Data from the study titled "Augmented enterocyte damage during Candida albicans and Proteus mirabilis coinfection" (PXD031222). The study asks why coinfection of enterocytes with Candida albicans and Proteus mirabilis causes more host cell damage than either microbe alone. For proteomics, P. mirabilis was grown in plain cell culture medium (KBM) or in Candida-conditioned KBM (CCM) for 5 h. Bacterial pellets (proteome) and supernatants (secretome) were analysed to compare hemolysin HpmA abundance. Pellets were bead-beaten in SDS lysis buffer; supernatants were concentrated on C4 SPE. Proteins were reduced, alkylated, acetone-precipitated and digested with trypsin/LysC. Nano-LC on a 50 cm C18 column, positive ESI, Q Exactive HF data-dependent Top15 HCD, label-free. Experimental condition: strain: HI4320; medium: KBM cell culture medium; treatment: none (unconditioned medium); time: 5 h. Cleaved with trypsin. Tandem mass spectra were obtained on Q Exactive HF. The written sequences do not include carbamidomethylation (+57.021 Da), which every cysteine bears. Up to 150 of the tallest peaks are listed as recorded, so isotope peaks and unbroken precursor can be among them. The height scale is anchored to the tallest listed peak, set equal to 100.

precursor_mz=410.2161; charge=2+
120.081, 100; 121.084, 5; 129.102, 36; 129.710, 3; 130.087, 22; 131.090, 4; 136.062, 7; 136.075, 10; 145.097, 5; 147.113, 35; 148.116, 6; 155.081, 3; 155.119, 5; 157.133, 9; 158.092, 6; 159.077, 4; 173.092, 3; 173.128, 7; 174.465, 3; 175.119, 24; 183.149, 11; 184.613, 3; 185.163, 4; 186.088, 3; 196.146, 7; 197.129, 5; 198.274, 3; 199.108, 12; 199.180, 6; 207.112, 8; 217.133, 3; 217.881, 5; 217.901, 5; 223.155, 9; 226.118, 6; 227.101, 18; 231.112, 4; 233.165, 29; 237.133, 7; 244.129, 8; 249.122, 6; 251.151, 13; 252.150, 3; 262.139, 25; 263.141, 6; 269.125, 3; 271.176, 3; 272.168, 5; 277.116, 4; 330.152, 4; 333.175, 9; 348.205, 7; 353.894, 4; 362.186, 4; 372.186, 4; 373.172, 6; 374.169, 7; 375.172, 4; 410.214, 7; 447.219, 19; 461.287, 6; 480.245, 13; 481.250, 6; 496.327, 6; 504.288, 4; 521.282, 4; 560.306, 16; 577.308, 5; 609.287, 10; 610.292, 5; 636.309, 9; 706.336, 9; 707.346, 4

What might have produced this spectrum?
LPEFADK, probability 0.99

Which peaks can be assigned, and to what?
120.081: imm. F; 121.084: imm. F M+1; 129.102: y1-18; 130.087: y1-17; 131.090: y1-17 M+1; 147.113: y1; 148.116: y1 M+1; 183.149: a2; 244.129: y2-18; 262.139: y2; 263.141: y2 M+1; 333.175: y3; 374.169: internal PEF; 410.214: prec^2; 480.245: y4; 481.250: y4 M+1; 609.287: y5; 610.292: y5 M+1; 706.336: y6

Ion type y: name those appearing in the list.
y1, y2, y3, y4, y5 and y6.